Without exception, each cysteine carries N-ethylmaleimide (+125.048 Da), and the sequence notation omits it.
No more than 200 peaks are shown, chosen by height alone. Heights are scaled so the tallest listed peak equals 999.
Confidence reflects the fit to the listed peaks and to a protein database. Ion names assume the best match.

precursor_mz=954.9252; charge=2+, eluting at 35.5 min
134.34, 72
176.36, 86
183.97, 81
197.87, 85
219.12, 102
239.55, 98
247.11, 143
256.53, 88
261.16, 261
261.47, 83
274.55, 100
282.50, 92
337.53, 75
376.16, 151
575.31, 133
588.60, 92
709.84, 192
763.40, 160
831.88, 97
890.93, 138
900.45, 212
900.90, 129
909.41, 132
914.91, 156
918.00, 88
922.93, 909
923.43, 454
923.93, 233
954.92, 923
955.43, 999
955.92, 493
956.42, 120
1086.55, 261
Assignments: y2 (261.16) | y5 (575.31) | y7 (763.40) | y8 (900.45) | y10 (1086.55) | y13++ (709.84) | y15++ (831.88) | b2 (247.11) | b3 (376.16) | a2 (219.12) | parent-CH4SO++ (922.93) | parent++ (954.92) | parent-CH4SO++ iso1 (923.43) | parent-CH4SO++ iso2 (923.93) | parent++ iso1 (955.43) | parent++ iso2 (955.92) | parent++ iso3 (956.42)
Proposed peptide: M(+15.99)VEDNM(+15.99)ASVHSTSQVNK (0.99)
Calculated monoisotopic mass: 1907.8353 Da; Precursor mass error: +0.3 ppm; Share of listed intensity explained: 79%; Bonds covered: 8 of 16; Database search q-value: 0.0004; Protein's organism: Drosophila melanogaster; Measured neutral mass: 1907.836 Da

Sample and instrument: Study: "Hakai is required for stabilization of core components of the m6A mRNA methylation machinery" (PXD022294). The sample was prepared from Drosophila melanogaster. Recorded for this sample: strain: S2R+; material: cells; genotype: control knockdown (lacZ dsRNA). The protein sample was treated with trypsin for digestion. Fragmentation by HCD; spectra measured on Q Exactive Plus.